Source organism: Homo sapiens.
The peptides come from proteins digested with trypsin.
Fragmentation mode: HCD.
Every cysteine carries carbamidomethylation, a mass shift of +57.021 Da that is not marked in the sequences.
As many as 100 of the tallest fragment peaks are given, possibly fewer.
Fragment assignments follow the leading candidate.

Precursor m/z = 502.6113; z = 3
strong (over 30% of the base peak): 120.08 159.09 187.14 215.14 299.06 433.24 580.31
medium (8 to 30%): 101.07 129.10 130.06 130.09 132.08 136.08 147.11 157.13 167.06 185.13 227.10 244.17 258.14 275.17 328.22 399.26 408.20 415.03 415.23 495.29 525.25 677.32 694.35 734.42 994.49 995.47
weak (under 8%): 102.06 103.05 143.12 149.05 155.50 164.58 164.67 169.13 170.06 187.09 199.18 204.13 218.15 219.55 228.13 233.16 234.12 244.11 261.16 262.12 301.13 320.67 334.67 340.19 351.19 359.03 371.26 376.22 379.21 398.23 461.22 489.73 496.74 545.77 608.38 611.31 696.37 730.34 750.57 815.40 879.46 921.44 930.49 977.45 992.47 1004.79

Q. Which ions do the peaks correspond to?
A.
147.11: y1
275.17: y2
376.22: y3
433.24: y4
580.31: y5
694.35: y6
215.14: b2
328.22: b3
399.26: b4
129.10: y1-18
130.09: y1-17
258.14: y2-17
415.23: y4-18
677.32: y6-17
977.45: y9-17
545.77: y10-17(2+)
608.38: b7-18
187.14: a2
371.26: a4
157.13: int(LA-28)
185.13: int(LA)
228.13: int(IGG)
234.12: int(NF-28)
244.11: int(GW)
262.12: int(NF)
301.13: int(WN)
101.07: immonium Q
120.08: immonium F
159.09: immonium W

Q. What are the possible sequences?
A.
* TLLAIGGWNFGTQK [0.99]

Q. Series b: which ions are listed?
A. b2, b3 and b4.